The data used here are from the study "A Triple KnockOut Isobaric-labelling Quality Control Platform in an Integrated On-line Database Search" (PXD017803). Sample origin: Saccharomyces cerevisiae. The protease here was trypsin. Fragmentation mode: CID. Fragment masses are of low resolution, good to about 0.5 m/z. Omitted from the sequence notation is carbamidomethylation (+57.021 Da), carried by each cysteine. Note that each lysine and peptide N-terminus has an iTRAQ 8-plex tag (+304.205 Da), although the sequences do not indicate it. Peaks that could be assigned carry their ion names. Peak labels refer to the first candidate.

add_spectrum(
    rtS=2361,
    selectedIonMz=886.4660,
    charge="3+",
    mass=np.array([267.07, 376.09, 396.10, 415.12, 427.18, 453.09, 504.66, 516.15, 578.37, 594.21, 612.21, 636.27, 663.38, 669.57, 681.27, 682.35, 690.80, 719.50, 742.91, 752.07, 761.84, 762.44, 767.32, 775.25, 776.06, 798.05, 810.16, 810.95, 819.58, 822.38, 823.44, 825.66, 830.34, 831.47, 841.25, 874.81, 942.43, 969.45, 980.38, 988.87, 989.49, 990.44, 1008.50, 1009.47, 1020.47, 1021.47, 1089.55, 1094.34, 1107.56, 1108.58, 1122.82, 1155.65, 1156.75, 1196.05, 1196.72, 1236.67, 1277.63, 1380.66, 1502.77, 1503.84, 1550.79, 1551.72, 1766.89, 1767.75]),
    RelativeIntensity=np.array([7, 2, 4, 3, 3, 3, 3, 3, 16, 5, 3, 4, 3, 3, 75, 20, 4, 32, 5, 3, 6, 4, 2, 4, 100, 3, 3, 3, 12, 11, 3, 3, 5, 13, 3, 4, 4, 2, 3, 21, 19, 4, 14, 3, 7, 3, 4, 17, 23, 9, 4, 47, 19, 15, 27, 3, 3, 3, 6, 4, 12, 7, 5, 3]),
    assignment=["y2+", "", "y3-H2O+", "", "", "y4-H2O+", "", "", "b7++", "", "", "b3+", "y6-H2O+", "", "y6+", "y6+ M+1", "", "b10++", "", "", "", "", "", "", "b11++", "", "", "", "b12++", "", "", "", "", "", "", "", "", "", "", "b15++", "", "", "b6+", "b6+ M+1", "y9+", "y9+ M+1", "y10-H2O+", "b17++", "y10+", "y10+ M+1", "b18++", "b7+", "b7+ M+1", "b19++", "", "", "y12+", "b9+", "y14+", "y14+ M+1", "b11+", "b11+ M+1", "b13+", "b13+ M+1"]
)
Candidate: AFIDEQFPQGISEPIPLGFTF, probability 0.99
Molecular formula: C120[13C]7H185N26[15N]O35; Mass error: +1.1 ppm; Matched intensity: 75%; Bonds covered: 12 of 20; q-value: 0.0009; Protein: Hexokinase-2 (HXK2, P04807); Residues: 137-157; Protein's organism: Saccharomyces cerevisiae; Neutral mass: 2656.376 Da; Residues the ladder does not order: A1-I3, D4-Q6, P8-Q9, P14-I15, P16-L17, T20-F21